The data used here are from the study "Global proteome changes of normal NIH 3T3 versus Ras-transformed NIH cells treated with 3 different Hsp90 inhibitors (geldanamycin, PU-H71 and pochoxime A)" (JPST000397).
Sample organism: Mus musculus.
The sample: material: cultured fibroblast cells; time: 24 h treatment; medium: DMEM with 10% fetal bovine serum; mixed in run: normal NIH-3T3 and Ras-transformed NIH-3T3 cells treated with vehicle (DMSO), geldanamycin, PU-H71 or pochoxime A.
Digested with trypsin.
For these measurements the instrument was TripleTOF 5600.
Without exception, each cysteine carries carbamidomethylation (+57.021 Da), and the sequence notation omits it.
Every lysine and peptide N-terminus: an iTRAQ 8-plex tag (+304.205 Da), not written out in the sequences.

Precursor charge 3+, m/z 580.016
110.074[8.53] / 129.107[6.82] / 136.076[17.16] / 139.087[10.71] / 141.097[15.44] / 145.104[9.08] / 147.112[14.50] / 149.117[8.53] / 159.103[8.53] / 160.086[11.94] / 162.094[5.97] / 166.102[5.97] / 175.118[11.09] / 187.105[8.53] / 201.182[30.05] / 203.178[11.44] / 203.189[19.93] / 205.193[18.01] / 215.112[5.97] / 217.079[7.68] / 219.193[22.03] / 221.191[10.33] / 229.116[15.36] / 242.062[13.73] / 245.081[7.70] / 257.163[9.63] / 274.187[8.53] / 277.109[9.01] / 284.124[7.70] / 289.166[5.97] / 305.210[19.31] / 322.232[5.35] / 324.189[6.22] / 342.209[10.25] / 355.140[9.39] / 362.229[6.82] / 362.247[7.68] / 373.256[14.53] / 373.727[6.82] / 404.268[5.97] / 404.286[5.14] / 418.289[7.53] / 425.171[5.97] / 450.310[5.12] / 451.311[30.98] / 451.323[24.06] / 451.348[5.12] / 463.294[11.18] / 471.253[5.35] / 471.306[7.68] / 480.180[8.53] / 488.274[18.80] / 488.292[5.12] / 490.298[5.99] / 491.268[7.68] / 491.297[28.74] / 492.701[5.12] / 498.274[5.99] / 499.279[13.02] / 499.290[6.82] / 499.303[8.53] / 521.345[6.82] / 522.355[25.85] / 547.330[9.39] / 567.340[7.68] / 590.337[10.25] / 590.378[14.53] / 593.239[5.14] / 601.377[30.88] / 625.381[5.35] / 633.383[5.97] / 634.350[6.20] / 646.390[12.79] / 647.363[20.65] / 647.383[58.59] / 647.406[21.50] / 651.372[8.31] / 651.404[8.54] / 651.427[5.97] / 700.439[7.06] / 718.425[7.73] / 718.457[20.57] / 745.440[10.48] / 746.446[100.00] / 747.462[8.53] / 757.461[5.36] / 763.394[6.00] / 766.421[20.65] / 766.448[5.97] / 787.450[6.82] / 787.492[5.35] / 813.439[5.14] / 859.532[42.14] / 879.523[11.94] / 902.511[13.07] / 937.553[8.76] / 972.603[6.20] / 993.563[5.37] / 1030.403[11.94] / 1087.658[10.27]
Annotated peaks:
| m/z | ion |
|---|---|
| 451.323 | y(1) |
| 522.355 | y(2) |
| 651.404 | y(3) |
| 766.421 | y(4) |
| 879.523 | y(5) |
| 491.297 | b(1) |
| 647.383 | b(3) |
| 746.446 | b(4) |
| 859.532 | b(5) |
| 972.603 | b(6) |
| 1087.658 | b(7) |
| 633.383 | y(3)-18 |
| 488.292 | y(6)-17^2+ |
| 463.294 | a(1) |
| 718.457 | a(4) |
| 305.210 | whole tag |
Top candidate: WVGVILDEAK, 0.99
Modifications: only the fixed ones
Share of listed intensity explained: 32%
Bonds covered: 8 of 9
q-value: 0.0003
Taxon: Mus musculus
Precursor neutral mass: 1737.026 Da
Order taken from the database: V2-G3